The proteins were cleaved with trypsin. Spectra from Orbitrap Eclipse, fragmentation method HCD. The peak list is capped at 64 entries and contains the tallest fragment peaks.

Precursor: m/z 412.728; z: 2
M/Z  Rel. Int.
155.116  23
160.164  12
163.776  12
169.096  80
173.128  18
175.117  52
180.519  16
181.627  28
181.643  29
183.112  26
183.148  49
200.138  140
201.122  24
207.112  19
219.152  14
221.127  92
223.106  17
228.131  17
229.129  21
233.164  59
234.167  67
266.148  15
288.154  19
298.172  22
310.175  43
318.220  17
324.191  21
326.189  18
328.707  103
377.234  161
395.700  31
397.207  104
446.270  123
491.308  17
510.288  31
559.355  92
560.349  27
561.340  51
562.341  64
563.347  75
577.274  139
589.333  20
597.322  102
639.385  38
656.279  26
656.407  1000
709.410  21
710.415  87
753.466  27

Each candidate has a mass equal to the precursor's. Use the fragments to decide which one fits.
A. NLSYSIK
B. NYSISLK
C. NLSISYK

C (NLSISYK). Counting the matched b and y ions gives 4 for A, 1 for B and 6 for C.

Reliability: very high
Fragment annotation: 310.175 (y2 +YK), 397.207 (y3 +S), 510.288 (y4 +I), 597.322 (y5 +S), 710.415 (y6 +L), 228.131 (b2 +NL), 200.138 (a2)
Another precursor seems to contribute: APPISIAR (2+, m/z 412.75): 169.096 (b2), 175.117 (y1), 266.148 (b3), 446.270 (y4), 559.355 (y5), 656.407 (y6)